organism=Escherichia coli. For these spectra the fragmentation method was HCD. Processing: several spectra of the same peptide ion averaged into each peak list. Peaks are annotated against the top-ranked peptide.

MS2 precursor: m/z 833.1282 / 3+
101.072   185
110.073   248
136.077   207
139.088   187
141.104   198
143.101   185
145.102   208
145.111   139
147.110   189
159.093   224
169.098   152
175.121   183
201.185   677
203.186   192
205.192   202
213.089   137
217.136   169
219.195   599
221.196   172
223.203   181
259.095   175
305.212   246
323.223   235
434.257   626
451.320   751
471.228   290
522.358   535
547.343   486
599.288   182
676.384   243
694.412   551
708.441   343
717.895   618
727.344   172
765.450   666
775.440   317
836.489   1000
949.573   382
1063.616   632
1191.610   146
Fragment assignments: imm(Q) at 101.072, imm(W) at 159.093, whole tag at 305.212, b1 at 434.257, y1 at 451.320, internal PPFE at 471.228, y2 at 522.358, b2 at 547.343, internal PPFEQ at 599.288, b3 at 694.412, y3 at 708.441, y9^2 at 717.895, internal PPFEQQ at 727.344, b4 at 765.450, b5 at 836.489, b6 at 949.573, b7 at 1063.616
Top hit: [iTRAQ8plex]-ELFAALNPPFEQQWAK[iTRAQ8plex]
Confidence: 99%
Molecular formula: C104[13C]14H177N27[15N]2O30
Theoretical neutral mass: 2496.3627 Da
Species: Escherichia coli
Order taken from the database: P8-Q13